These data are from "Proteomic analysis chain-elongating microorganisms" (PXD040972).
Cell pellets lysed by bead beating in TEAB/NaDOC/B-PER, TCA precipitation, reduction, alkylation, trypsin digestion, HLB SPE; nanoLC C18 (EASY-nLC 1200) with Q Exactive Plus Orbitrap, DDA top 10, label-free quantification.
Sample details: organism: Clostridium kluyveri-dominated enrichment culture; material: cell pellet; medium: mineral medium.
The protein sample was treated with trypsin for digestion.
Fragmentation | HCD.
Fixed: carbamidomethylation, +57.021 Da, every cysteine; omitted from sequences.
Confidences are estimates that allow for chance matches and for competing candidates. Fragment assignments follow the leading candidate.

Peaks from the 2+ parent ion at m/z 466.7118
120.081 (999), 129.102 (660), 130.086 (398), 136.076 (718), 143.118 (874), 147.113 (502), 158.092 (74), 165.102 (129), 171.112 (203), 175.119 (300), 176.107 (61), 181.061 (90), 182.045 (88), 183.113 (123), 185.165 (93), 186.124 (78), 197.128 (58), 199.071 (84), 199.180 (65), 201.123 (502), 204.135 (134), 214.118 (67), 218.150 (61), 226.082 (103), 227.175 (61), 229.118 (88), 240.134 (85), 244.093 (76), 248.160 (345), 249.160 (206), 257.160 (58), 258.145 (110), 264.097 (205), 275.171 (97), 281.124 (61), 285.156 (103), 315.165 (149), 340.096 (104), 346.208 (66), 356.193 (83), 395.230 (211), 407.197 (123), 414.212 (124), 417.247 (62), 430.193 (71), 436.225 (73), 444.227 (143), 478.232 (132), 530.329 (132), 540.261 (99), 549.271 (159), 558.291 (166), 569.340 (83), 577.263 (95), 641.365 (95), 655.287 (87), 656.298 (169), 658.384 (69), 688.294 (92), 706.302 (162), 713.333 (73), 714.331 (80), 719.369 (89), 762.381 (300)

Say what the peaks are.
147.113 y1, 248.160 y2, 395.230 y3, 558.291 y4, 244.093 b2, 129.102 y1-H2O, 130.086 y1-NH3, 226.082 b2-H2O, 120.081 F immonium, 136.076 Y immonium

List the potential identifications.
1. ENMYFTK (0.98)

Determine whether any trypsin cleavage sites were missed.
None were missed.

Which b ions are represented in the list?
b2.